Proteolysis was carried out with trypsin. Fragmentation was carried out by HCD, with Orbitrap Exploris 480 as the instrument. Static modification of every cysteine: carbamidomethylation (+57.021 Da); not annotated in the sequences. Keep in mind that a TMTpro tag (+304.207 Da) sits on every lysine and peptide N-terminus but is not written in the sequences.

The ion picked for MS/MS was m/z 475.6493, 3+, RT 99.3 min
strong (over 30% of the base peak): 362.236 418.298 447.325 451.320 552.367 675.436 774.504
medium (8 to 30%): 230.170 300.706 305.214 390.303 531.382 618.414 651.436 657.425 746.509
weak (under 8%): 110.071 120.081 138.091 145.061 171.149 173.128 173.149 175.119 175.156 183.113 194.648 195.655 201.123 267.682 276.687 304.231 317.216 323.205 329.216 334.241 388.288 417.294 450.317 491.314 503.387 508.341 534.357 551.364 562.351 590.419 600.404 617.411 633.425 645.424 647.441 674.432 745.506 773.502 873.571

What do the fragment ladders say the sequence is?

The precursor m/z of 475.6493 at charge 3+ translates to a neutral mass of 1423.926 Da.

y series, reading in from the C-terminus, initial value water plus a proton (19.018):
y1 451.320: +432.302 = K(+304.21)
y2 552.367: +101.047 = T
y3 651.436: +99.069 = V
Interval from the last y ion to the full peptide (MH+): 773.50 = a gap, left open

b ions, from the N-terminus, starting at a proton (1.007):
b1 418.298: +417.291 = L/I with the terminal +304.21
b2 531.382: +113.084 = L/I
b3 618.414: +87.032 = S
b4 675.436: +57.022 = G
b5 774.504: +99.068 = V
b6 873.571: +99.067 = V
Step from the final b ion to the whole peptide (MH+ - H2O): 533.35 = a mass that would fit K(+304.21) + T

The assignment is ILSGVVTK, and calculation gives its mass as 1423.926 Da. The mass differences alone cannot distinguish L from I.

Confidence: very high
Peak identities: 451.320 y1; 552.367 y2; 276.687 y2^2; 651.436 y3; 418.298 b1; 531.382 b2; 618.414 b3; 675.436 b4; 774.504 b5; 873.571 b6; 534.357 y2-18; 267.682 y2-18^2; 633.425 y3-18; 317.216 y3-18^2; 600.404 b3-18; 657.425 b4-18; 390.303 a1; 503.387 a2; 590.419 a3; 647.441 a4; 746.509 a5; 145.061 internal SG; 173.128 internal LS-28; 183.113 internal LS-18; 201.123 internal LS; 305.214 intact tag